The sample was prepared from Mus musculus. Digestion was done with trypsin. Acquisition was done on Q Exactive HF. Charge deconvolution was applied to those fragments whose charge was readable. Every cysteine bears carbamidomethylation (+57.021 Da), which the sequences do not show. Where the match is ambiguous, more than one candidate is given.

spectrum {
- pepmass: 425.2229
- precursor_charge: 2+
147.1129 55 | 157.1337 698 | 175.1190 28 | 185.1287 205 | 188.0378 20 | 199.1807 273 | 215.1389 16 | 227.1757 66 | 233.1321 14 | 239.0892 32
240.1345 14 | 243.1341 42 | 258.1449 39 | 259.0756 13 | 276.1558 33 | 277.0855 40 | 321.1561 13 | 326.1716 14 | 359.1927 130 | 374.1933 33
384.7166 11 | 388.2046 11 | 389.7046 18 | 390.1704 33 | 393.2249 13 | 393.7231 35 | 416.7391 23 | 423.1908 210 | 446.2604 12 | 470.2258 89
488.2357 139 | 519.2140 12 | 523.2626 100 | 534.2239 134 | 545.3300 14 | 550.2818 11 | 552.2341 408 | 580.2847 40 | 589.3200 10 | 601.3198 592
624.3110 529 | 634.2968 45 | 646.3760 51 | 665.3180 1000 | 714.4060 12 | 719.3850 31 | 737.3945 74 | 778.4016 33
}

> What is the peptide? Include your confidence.
1. ALIEM(+15.99)EK - confident

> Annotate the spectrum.
147.1129: y1 +K
276.1558: y2 +E
423.1908: y3 +M(+15.99)
552.2341: y4 +E
665.3180: y5 +I
778.4016: y6 +L
389.7046: y6^2
185.1287: b2 +AL
258.1449: y2-18
359.1927: y3-64
488.2357: y4-64
534.2239: y4-18
601.3198: y5-64
714.4060: y6-64
157.1337: a2
393.2249: precursor-64^2
199.1807: int. LI-28
215.1389: int. IE-28
227.1757: int. LI
243.1341: int. IE
259.0756: int. EM(+15.99)-18
277.0855: int. EM(+15.99)
390.1704: int. IEM(+15.99)
519.2140: int. IEM(+15.99)E